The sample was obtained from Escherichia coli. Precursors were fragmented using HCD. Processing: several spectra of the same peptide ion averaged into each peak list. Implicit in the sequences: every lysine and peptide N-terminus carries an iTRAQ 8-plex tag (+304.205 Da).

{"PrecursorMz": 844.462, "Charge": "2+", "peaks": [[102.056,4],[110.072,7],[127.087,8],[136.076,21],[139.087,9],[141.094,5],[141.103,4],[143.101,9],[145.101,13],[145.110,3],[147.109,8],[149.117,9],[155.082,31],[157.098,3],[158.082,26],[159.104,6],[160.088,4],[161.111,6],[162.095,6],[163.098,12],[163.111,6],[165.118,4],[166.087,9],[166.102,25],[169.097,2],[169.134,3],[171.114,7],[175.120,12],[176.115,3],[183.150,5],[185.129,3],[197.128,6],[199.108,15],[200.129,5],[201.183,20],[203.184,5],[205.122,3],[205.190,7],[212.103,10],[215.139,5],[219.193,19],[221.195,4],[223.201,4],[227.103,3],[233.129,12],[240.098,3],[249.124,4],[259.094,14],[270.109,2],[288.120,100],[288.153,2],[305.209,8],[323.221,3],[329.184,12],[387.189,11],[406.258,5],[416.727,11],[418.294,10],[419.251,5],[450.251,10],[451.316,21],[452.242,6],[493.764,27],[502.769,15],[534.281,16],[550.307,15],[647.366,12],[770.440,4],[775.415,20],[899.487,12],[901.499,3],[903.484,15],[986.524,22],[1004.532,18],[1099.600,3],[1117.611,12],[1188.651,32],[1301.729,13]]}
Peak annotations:
288.120  y3 +PGD
387.189  y4 +V
419.251  b1 +N
534.281  b2 +D
647.366  b3 +L
775.415  b4 +Q
903.484  b6 +GA
1004.532  b7 +T
1117.611  b8 +L
1188.651  b9 +A
1301.729  b10 +I
270.109  y3-H2O
986.524  b7-H2O
1099.600  b8-H2O
305.209  whole tag
Match: NDLQGATLAIVPGD
ID confidence: 99%
PTMs: only the fixed ones; Theoretical neutral mass: 1686.9095 Da; Share of listed intensity explained: 34%; Protein match: Uridine phosphorylase (udp, P12758)